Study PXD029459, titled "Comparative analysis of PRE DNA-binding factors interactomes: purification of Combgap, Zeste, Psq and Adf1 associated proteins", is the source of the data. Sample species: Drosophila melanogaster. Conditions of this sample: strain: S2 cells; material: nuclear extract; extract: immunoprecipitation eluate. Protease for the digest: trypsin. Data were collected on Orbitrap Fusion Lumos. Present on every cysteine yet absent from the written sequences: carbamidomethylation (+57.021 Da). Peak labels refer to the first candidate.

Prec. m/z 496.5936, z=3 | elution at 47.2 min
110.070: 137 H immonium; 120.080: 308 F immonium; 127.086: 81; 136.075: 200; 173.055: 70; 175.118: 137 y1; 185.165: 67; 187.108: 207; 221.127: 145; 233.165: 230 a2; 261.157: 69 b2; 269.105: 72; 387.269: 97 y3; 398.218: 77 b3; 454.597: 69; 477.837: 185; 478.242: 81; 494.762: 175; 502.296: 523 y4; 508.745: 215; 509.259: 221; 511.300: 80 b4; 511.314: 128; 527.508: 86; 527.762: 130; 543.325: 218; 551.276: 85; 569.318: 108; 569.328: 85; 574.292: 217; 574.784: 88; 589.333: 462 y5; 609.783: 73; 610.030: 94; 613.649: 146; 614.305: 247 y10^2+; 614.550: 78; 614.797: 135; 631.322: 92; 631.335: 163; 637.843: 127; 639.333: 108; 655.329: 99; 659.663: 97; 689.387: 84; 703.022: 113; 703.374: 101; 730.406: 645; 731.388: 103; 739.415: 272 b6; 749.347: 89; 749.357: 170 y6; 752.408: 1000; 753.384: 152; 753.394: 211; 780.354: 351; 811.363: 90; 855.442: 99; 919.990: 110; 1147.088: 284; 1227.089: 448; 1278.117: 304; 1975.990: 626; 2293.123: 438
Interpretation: FIHLVECSDVLR, 0.99
PTMs: only the fixed ones
Theoretical neutral mass: 1486.7602 Da
Error: -0.8 ppm
Intensity explained: 23%
Bond coverage: 8 of 11
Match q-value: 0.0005
Precursor neutral mass: 1486.759 Da
Order taken from the database: F1-I2, V5-E6, V10-L11